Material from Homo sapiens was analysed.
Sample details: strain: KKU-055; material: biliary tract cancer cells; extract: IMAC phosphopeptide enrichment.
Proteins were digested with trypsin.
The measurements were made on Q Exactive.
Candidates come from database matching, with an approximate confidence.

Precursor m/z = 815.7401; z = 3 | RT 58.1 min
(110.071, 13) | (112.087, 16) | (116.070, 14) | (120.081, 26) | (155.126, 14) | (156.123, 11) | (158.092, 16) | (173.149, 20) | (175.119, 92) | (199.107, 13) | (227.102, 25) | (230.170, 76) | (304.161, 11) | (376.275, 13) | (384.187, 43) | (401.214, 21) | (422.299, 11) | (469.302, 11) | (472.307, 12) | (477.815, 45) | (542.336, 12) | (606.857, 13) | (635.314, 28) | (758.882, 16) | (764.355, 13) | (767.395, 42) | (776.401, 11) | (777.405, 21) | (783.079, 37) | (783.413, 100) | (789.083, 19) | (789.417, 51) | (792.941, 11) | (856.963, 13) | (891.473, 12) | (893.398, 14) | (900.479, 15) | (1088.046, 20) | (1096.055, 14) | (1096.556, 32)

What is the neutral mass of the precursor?
The value is 2444.198 Da, the product of (m/z − 1.00728) and 3.

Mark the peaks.
y1 (175.119) | y2 (304.161) | y3 (401.214) | y5 (635.314) | y6 (764.355) | y7 (893.398) | y1-NH3 (158.092) | y3-NH3 (384.187) | b4-H3PO4++ (477.815) | b5-H3PO4++ (542.336) | b6-H3PO4++ (606.857) | b10-H3PO4++ (856.963) | b11-H3PO4++ (900.479) | prec-H3PO4+++ (783.079) | R-NH3 immonium (112.087) | F immonium (120.081) | intact tag (230.170) | prec-H3PO4+++ isotope (783.413)

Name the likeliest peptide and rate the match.
[+229.1629]-QRK[+229.1629]T[+79.9663]EELEEESFPER
Posterior probability: 99%

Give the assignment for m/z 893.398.
m/z 893.398 represents y7, namely the last 7 residues (EESFPER), charge 1+.